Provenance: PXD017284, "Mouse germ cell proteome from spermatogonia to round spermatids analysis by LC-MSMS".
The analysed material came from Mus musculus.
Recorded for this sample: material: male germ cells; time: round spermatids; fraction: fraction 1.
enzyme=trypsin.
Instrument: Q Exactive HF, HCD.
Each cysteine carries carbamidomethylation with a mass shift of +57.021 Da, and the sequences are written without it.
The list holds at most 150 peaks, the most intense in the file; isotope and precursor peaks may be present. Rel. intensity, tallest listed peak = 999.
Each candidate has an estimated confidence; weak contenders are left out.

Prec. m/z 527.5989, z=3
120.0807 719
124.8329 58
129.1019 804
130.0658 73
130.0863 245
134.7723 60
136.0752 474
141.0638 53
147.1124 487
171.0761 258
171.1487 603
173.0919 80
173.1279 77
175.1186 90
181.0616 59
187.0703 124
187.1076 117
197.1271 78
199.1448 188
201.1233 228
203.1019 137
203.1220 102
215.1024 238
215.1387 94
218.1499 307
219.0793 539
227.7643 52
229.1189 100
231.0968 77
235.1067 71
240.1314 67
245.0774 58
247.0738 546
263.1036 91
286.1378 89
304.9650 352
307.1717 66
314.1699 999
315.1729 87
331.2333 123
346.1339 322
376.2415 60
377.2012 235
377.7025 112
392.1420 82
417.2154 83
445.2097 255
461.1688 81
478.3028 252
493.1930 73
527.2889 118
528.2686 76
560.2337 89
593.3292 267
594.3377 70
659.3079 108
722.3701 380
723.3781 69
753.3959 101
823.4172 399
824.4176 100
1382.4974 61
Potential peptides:
#1 VVDMVDVTEDFLAK, probability 0.99
Modifications: none
Molecular formula: C70H113N15O24S
Calculated monoisotopic mass: 1579.7804 Da
Matched intensity: 71%
Source protein: N-terminal Xaa-Pro-Lys N-methyltransferase 1 (Ntmt1, Q8R2U4)
Protein positions: 86-99
Taxon: Mus musculus
Measured neutral mass: 1579.775 Da
Stretches of unproven order: V5-D6
Ions assigned:
| m/z | ion |
|---|---|
| 147.1124 | y1 +K |
| 218.1499 | y2 +A |
| 331.2333 | y3 +L |
| 478.3028 | y4 +F |
| 593.3292 | y5 +D |
| 722.3701 | y6 +E |
| 823.4172 | y7 +T |
| 199.1448 | b2 +VV |
| 314.1699 | b3 +D |
| 445.2097 | b4 +M |
| 659.3079 | b6 +VD |
| 129.1019 | y1-H2O |
| 130.0863 | y1-NH3 |
| 201.1233 | y2-NH3 |
| 171.1487 | a2 |
| 417.2154 | a4 |
| 187.1076 | int(VD-CO) |
| 203.1019 | int(TE-CO) |
| 215.1024 | int(VD) |
| 219.0793 | int(DM-CO) |
| 231.0968 | int(TE) |
| 235.1067 | int(DF-CO) |
| 245.0774 | int(ED) |
| 247.0738 | int(DM) |
| 263.1036 | int(DF) |
| 392.1420 | int(EDF) |
| 461.1688 | int(DMVD) |
| 493.1930 | int(TEDF) |
| 120.0807 | F immonium |
| 315.1729 | b3+i |
| 594.3377 | y5+i |
| 723.3781 | y6+i |
| 824.4176 | y7+i |